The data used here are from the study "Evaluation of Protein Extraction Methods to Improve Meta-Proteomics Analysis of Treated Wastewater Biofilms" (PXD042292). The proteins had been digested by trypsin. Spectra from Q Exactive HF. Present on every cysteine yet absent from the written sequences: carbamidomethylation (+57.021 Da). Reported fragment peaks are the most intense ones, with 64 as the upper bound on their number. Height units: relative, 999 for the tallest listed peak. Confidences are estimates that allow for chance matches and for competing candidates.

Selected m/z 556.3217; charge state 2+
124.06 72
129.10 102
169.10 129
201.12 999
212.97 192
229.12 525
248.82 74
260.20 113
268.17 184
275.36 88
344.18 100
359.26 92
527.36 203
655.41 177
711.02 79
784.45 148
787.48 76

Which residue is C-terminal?
Lysine [K].

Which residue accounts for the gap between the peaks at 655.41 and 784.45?
The two peaks differ by 129.04; this matches glutamate (E), residue mass 129.04.

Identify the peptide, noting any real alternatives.
DLVEGAPAVLK
Assignment confidence: 0.99

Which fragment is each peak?
y1-H2O 129.10; internal AP 169.10; a2 201.12; b2 229.12; y2 260.20; internal PAV 268.17; y3 359.26; y5 527.36; y7 655.41; y8 784.45

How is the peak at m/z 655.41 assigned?
m/z 655.41 is identified as y7, representing the last 7 residues (GAPAVLK), charge 1+.

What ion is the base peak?
The ion a2 gives the peak at m/z 201.12; it corresponds to the first 2 residues (DL), charge 1+, minus CO.

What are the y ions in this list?
y2, y3, y5, y7 and y8.